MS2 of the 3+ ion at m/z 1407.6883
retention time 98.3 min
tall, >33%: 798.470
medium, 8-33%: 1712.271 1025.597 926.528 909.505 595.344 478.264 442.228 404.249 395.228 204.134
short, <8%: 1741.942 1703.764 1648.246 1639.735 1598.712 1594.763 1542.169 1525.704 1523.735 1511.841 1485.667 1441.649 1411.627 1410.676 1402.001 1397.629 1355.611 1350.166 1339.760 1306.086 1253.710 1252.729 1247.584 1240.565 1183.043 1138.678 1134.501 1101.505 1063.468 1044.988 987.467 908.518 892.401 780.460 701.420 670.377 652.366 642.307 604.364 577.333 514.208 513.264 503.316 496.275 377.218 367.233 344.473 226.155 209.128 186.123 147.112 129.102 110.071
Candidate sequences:
- KPTDAESYGNAIYIANHQNNYDMVTASNIVQPPTVTVGK (very high)
PTMs: none; Molecular formula: C184H286N50O62S; Calculated monoisotopic mass: 4220.0484 Da; Error: -1.3 ppm; Backbone bonds with an ion: 28 of 38; Protein match: 1-acyl-sn-glycerol-3-phosphate acyltransferase (plsC, P26647); Position in protein: 57-95; Stretches of unproven order: K1-P2, T3-D4, S7-Y8, G9-N10, Y13-I14, N16-Q18, T25-A26, T36-V37
Fragment annotation:
  110.071 immonium H
  129.102 y1-H2O
  147.112 y1
  186.123 y2-H2O
  204.134 y2
  209.128 b2-NH3
  226.155 b2
  395.228 PPTV internal
  404.249 y4
  442.228 b4
  496.275 PPTVT internal
  503.316 y5
  513.264 b5
  595.344 PPTVTV internal
  604.364 y6
  642.307 b6
  670.377 y13++
  701.420 y7
  780.460 y8-H2O
  798.470 y8
  892.401 b8
  908.518 y9-H2O
  909.505 y9-NH3
  926.528 y9
  987.467 b18++
  1025.597 y10
  1063.468 b10
  1101.505 b20++
  1134.501 b11
  1138.678 y11
  1183.043 b21++
  1240.565 b22++
  1247.584 b12
  1252.729 y12
  1306.086 b23++
  1339.760 y13
  1355.611 b24++
  1397.629 b25-NH3++
  1402.001 p-NH3+++
  1441.649 b26++
  1511.841 y15
  1523.735 b14
  1594.763 b15
  1598.712 b29++
  1639.735 b30-NH3++
  1648.246 b30++
  1703.764 b31-NH3++
  1741.942 y17

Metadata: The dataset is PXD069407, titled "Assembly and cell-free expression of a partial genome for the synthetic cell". The sample: material: cell-free expression reaction (PURE system); time: 16 h at 37 °C; extract: tryptic digest. The sample was digested using trypsin. Acquisition was done on Q Exactive.